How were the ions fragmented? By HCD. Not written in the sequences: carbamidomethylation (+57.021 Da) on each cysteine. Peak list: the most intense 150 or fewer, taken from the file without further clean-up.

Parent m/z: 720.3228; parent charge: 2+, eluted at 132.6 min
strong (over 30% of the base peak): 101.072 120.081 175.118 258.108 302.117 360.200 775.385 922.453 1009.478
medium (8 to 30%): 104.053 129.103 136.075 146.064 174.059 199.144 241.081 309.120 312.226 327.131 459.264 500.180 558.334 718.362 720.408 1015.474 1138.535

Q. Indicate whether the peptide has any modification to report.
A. Yes; acetylation on the N-terminus.

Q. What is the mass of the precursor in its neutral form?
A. 1438.631 Da; that is (m/z − 1.00728) times 2.

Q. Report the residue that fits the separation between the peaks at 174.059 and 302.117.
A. The gap amounts to 128.058; the matching residue is glutamine (Q) at residue mass 128.059.

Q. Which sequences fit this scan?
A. (ac)-MQESFGCVVANR
Confidence: almost certain

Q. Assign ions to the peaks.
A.
* 101.072 = imm(Q)
* 104.053 = imm(M)
* 120.081 = imm(F)
* 146.064 = a1
* 174.059 = b1
* 175.118 = y1
* 199.144 = internal VV
* 258.108 = internal QE
* 302.117 = b2
* 360.200 = y3
* 459.264 = y4
* 500.180 = b4-H2O
* 558.334 = y5
* 718.362 = y6
* 775.385 = y7
* 922.453 = y8
* 1009.478 = y9
* 1138.535 = y10

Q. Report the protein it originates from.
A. Intracellular hyaluronan-binding protein 4 (HABP4, Q5JVS0), residues 16 to 27.

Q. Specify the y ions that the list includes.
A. y1, y3, y4, y5, y6, y7, y8, y9 and y10.